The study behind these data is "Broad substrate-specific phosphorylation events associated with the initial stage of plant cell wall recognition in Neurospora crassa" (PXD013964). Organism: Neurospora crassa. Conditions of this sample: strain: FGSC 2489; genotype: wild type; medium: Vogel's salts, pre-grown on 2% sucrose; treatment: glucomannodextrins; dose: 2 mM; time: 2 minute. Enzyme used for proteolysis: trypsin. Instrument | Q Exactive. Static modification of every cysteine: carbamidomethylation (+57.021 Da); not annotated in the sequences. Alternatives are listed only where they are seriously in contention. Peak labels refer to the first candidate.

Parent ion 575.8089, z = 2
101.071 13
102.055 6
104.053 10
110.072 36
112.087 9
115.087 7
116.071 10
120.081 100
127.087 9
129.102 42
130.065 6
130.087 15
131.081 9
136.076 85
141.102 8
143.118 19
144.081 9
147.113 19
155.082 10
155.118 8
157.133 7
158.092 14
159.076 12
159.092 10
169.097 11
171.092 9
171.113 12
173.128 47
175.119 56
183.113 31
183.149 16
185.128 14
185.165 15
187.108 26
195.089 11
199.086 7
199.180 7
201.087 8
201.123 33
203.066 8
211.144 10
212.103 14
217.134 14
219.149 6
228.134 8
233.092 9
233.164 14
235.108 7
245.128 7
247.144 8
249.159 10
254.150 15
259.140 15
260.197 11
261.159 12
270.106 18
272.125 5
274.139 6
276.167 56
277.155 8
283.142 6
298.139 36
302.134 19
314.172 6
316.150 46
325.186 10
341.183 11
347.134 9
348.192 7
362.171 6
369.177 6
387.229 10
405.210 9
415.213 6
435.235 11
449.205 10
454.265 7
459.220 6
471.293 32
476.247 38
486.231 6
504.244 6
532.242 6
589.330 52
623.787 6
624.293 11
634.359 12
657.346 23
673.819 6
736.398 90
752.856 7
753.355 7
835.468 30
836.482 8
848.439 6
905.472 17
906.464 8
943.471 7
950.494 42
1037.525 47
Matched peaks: [(175.119, "y1"), (276.167, "y2"), (405.210, "y3"), (476.247, "y4"), (589.330, "y5"), (736.398, "y6"), (835.468, "y7"), (950.494, "y8"), (1037.525, "y9"), (201.123, "b2"), (316.150, "b3"), (158.092, "y1-NH3"), (259.140, "y2-NH3"), (459.220, "y4-NH3"), (183.113, "b2-H2O"), (298.139, "b3-H2O"), (173.128, "a2"), (157.133, "internal-IA-CO"), (185.128, "internal-IA"), (201.087, "internal-AE"), (203.066, "internal-SD"), (219.149, "internal-VF-CO"), (233.164, "internal-FI-CO"), (247.144, "internal-VF"), (261.159, "internal-FI"), (302.134, "internal-SDV"), (314.172, "internal-IAE"), (362.171, "internal-DVF"), (449.205, "internal-SDVF"), (102.055, "immonium E"), (112.087, "immonium R-NH3"), (120.081, "immonium F")]
Peptide call: ISDVFIAETR (confidence 99%)
Mods: none
Formula: C51H83N13O17
Monoisotopic mass: 1149.6030 Da
Mass error: +0.2 ppm
Matched intensity: 51%
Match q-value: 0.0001
Taxon: Neurospora crassa
Measured neutral mass: 1149.603 Da